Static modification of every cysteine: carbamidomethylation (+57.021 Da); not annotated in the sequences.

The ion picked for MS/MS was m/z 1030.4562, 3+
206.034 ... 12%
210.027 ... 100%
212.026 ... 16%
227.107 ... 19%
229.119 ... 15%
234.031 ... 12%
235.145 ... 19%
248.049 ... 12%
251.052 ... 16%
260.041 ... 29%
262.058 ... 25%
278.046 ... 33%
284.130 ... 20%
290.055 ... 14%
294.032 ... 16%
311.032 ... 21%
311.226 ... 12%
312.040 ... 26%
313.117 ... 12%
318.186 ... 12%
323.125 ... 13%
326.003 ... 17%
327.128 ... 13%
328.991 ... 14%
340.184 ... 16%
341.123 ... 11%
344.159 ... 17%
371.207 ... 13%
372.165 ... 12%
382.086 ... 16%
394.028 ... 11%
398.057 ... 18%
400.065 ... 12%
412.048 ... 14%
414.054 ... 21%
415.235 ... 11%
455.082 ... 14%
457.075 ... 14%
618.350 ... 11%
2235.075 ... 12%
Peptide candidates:
- MYDNESNEQFDQDLDDQTLAVSIVGDK - tentative
Measured neutral mass: 3088.347 Da
Marked peaks:
| m/z | ion |
|---|---|
| 618.350 | y6 |

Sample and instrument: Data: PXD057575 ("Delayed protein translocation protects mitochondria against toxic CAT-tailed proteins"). The sample derives from Saccharomyces cerevisiae. The sample: material: cells; treatment: GFP-Trap pull-down of NS-mtGFP; medium: SLac-Ura with 0.5% galactose; time: 20 h growth; extract: on-bead tryptic digest. Protease for the digest: trypsin. Tandem mass spectra were obtained on impact II. Multiply charged fragments may be listed at their singly charged m/z, since the data were charge-deconvoluted.